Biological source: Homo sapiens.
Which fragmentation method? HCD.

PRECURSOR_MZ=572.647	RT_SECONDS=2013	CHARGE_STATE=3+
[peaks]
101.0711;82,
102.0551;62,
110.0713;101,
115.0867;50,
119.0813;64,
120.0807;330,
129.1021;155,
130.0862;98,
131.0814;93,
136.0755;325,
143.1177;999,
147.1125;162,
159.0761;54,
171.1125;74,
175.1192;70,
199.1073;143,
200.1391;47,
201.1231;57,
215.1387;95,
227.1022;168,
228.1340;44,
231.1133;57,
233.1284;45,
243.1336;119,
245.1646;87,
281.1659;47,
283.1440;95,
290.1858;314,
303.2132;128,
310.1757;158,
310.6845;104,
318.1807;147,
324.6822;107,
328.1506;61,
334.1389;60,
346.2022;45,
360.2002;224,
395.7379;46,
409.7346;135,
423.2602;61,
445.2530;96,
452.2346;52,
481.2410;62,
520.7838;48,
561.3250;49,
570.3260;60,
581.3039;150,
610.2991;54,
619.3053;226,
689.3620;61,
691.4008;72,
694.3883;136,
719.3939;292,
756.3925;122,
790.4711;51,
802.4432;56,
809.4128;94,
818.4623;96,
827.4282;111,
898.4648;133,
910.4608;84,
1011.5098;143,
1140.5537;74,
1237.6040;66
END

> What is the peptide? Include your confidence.
- SAHRPVAVAAGEFLYK, near certain

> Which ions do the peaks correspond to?
102.0551	imm. E
110.0713	imm. H
120.0807	imm. F
129.1021	y(1)-H2O
130.0862	y(1)-NH3
131.0814	a(2)
136.0755	imm. Y
147.1125	y(1)
159.0761	b(2)
310.1757	y(2)
324.6822	b(6)^2
334.1389	int. GEF
360.2002	b(7)^2
409.7346	b(8)^2
423.2602	y(3)
445.2530	b(9)^2
452.2346	b(4)
570.3260	y(4)
691.4008	a(7)
719.3939	b(7)
756.3925	y(6)
790.4711	a(8)
809.4128	y(7)-H2O
818.4623	b(8)
827.4282	y(7)
898.4648	y(8)

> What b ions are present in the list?
b2, b4, b6, b7, b8 and b9.